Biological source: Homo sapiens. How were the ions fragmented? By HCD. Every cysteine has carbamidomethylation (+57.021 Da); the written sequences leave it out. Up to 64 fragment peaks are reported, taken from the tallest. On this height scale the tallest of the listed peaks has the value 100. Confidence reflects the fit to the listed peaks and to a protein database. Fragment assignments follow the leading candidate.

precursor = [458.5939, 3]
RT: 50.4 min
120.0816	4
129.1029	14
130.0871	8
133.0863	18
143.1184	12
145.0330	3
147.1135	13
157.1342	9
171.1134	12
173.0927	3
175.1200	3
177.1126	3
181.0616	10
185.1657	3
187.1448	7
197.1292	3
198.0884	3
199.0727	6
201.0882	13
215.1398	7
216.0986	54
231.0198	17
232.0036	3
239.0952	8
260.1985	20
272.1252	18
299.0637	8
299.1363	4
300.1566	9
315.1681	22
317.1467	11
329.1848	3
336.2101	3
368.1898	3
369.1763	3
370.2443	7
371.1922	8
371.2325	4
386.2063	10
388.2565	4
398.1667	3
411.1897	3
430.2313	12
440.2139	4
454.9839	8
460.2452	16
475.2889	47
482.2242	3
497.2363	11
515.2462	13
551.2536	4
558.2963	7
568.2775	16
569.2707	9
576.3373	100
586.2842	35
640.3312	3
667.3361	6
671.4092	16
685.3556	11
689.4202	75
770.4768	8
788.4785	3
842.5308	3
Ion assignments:
ion	m/z
y1-H2O	129.1029
y1-NH3	130.0871
int. VA-CO	143.1184
y1	147.1135
int. VA	171.1134
int. AE-CO	173.0927
int. LT-CO	187.1448
int. LT-H2O	197.1292
b2-H2O	198.0884
b2-NH3	199.0727
int. AE	201.0882
int. LT	215.1398
b2	216.0986
y2	260.1985
int. AEA	272.1252
int. TSQ-H2O	299.1363
int. VAE	300.1566
b3	315.1681
int. TSQ	317.1467
int. SQL	329.1848
y6-H2O 2+	336.2101
b4-H2O	368.1898
b4-NH3	369.1763
y3-H2O	370.2443
int. VAEA	371.1922
y3-NH3	371.2325
b4	386.2063
y3	388.2565
int. LTSQ	430.2313
y4	475.2889
b5-H2O	497.2363
b5	515.2462
b6-H2O	568.2775
y5	576.3373
b6	586.2842
b7-H2O	667.3361
y6-H2O	671.4092
b7	685.3556
y6	689.4202
y7-H2O	770.4768
Candidate sequences:
  SQVAEAVLTSQLK (confidence 99%)
PTMs: none
Monoisotopic mass: 1372.7562 Da
Precursor mass error: +2.7 ppm
Bond coverage: 11 of 12
From protein: Histidine--tRNA ligase, mitochondrial (HARS2, P49590)
Species: Homo sapiens